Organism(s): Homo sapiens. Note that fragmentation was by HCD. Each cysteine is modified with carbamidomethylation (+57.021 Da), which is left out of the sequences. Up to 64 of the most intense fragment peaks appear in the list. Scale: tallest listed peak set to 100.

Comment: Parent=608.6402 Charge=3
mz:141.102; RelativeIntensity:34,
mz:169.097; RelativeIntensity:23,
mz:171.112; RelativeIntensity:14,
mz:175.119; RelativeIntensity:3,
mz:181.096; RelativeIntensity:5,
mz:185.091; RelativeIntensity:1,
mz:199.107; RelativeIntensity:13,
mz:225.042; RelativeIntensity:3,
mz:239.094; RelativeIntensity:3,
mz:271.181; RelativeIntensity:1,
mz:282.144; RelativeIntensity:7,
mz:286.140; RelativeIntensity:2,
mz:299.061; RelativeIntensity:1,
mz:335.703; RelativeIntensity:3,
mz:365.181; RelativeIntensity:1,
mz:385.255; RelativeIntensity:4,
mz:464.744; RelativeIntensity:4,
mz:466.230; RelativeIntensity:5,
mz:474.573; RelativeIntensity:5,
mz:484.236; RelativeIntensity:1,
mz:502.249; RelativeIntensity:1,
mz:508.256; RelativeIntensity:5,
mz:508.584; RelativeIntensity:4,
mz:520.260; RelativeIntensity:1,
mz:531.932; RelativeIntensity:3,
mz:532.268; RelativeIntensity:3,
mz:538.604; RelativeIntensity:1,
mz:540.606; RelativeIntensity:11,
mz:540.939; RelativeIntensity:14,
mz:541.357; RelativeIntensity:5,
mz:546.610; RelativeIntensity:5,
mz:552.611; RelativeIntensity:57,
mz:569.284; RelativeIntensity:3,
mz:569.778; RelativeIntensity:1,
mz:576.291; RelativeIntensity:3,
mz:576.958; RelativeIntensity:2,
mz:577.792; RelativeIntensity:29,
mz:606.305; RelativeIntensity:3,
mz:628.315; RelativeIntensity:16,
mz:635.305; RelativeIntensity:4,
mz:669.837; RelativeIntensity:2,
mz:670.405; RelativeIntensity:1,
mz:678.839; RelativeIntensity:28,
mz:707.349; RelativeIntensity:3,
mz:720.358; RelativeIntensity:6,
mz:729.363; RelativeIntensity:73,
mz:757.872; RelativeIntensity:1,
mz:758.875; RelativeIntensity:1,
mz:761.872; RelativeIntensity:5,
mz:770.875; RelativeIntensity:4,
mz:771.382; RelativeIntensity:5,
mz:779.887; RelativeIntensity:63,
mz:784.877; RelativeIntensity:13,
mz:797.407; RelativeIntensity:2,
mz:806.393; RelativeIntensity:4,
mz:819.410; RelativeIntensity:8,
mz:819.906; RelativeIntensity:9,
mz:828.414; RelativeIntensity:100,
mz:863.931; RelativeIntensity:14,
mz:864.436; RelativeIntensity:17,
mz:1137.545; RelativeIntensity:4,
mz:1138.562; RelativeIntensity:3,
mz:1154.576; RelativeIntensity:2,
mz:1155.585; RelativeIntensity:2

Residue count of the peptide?
16 residues.

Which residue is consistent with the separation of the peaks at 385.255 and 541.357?
That is a gap of 156.102, so it matches arginine (R) (residue mass 156.101).

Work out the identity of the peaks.
141.102 is a2; 169.097 is b2; 171.112 is internal-PT-28; 175.119 is y1; 181.096 is internal-PT-18; 199.107 is internal-PT; 271.181 is y4^2; 335.703 is y5^2; 385.255 is y3; 464.744 is y7^2; 502.249 is internal-PTTTT; 520.260 is y8-18^2; 541.357 is y4; 552.611 is y14^3; 576.291 is y15^3; 577.792 is y9^2; 628.315 is y10^2; 669.837 is y11-18^2; 678.839 is y11^2; 720.358 is y12-18^2; 729.363 is y12^2; 770.875 is y13-18^2; 771.382 is y13-18^2 iso1; 779.887 is y13^2; 819.410 is y14-18^2; 819.906 is y14-17^2; 828.414 is y14^2; 863.931 is y15^2; 864.436 is y15^2 iso1; 1137.545 is y9-17; 1154.576 is y9; 1155.585 is y9 iso1

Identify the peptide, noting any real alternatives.
PAPTTTTPEEEERPLR
Confidence in the match: 99%
Other candidates: none found